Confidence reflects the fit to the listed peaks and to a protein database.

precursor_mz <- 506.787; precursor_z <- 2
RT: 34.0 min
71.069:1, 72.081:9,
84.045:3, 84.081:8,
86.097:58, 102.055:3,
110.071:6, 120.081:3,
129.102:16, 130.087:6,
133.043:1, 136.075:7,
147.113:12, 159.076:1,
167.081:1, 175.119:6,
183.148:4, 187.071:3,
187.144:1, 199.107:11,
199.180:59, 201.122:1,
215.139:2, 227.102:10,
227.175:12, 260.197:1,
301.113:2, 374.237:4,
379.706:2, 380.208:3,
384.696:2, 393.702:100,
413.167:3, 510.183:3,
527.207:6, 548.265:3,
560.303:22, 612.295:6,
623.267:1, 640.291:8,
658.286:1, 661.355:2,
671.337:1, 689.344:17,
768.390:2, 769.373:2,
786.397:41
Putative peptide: LIPEGENIK (0.99)
Molecular formula: C45H77N11O15
Cleavages seen: 6 of 8
Order taken from the database: G5-E6
Peak labels: 147.11: y1 | 260.20: y2 | 374.24: y3 | 560.30: y5 | 689.34: y6 | 786.40: y7 | 393.70: y7^2 | 227.18: b2 | 129.10: y1-H2O | 130.09: y1-NH3 | 671.34: y6-H2O | 768.39: y7-H2O | 769.37: y7-NH3 | 384.70: y7-H2O^2 | 199.18: a2 | 159.08: EG-CO internal | 187.07: EG internal | 199.11: PE-CO internal | 227.10: PE internal | 301.11: GEN internal | 413.17: PEGE internal | 527.21: PEGEN internal | 640.29: PEGENI internal | 84.05: imm. E-H2O | 84.08: imm. K-NH3 | 86.10: imm. L/I | 102.06: imm. E

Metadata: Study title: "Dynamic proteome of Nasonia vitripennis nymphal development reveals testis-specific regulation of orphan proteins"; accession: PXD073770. Organism of origin: Nasonia vitripennis. enzyme=trypsin. Instrument | Q Exactive HF.